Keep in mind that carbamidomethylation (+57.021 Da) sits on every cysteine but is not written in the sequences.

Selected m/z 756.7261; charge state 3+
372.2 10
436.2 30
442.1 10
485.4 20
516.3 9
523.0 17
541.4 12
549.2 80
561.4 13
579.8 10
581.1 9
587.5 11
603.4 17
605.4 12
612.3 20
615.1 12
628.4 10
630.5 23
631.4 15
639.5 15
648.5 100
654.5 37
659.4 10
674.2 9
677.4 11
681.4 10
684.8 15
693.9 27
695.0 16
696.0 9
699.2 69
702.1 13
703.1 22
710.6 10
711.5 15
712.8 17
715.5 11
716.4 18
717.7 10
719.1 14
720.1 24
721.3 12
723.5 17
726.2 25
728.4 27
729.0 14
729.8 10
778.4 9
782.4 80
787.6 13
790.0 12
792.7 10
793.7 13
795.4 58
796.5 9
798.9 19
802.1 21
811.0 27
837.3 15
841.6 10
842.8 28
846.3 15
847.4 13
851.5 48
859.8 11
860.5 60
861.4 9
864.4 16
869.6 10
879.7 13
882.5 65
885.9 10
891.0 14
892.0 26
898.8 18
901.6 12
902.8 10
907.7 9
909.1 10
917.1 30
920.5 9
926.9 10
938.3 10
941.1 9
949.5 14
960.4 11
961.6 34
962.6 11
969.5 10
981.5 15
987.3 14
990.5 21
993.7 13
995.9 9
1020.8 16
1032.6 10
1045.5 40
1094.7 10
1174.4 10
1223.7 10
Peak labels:
436.2	y3 +M(ox)NR
549.2	y4 +L
648.5	y5 +V
795.4	y6 +F
882.5	y7 +S
1045.5	y8 +Y
541.4	b5
654.5	b6 +L
782.4	b7 +Q
1094.7	b10 +PNT
1223.7	b11 +E
612.3	b11++
693.9	b12++ +Y
811.0	b14++ +SF
860.5	b15++ +V
917.1	b16++ +L
990.5	b17++ +M(ox)
851.5	b15-H2O++ or a8
864.4	y14++ or y7-H2O
796.5	y6 13C
Interpretation: KLIADLQPNTEYSFVLM(ox)NR (0.99)
Modified residues: oxidation on M17
Chemical formula: C101H162N26O31S
Bond coverage: 11 of 18
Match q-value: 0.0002

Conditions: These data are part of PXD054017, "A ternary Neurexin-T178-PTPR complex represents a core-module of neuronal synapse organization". Species listed for the study: Mus musculus and Rattus norvegicus. Conditions of this sample: material: brain membrane fraction; treatment: affinity purification with anti-NRX1-3; method: Orbitrap Elite, CID top10. Proteolysis: trypsin. Ion dissociation was performed by CID. Fragment m/z values are accurate only to about 0.5.